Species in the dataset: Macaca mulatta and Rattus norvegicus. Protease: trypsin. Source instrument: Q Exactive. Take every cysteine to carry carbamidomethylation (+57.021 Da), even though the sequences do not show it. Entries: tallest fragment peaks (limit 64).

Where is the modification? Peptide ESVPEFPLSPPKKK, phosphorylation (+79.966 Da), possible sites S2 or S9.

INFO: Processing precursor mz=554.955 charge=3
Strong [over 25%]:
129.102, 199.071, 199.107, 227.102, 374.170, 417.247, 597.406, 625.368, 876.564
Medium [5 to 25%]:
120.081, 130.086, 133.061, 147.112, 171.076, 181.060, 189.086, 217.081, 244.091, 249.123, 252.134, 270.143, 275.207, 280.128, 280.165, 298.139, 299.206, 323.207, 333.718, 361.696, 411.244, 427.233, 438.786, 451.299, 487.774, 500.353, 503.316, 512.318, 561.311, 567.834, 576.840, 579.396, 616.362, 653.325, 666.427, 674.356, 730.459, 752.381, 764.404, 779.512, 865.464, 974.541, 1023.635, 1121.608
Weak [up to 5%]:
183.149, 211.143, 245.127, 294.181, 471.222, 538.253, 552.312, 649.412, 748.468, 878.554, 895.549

ESVPEFPLS[Phospho]PPKKK, with S9 as the site. A fit to b2 at 217.081, y9^2 at 561.311 and y8 at 974.541 is obtained with S9 and not with S2.

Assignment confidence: confident, 99%
Fragment assignments: y1 (147.112), y2 (275.207), y4 (500.353), y5 (597.406), y5^2 (299.206), y6 (764.404), y8 (974.541), y8^2 (487.774), y9 (1121.608), y9^2 (561.311), y11^2 (674.356), b2 (217.081), y1-18 (129.102), y1-17 (130.086), y6-98 (666.427), y6-98^2 (333.718), y7-98 (779.512), y8-98 (876.564), y8-98^2 (438.786), y9-98 (1023.635), y9-98^2 (512.318), y10-98^2 (576.840), y11-98^2 (625.368), b2-18 (199.071), b3-18 (298.139), a2 (189.086), int(PL-28) (183.149), int(PE-28) (199.107), int(PL) (211.143), int(PE) (227.102), int(FP) (245.127), int(PPK) (323.207), int(PEF) (374.170), int(PPKK) (451.299), int(PEFP) (471.222), Imm-F (120.081)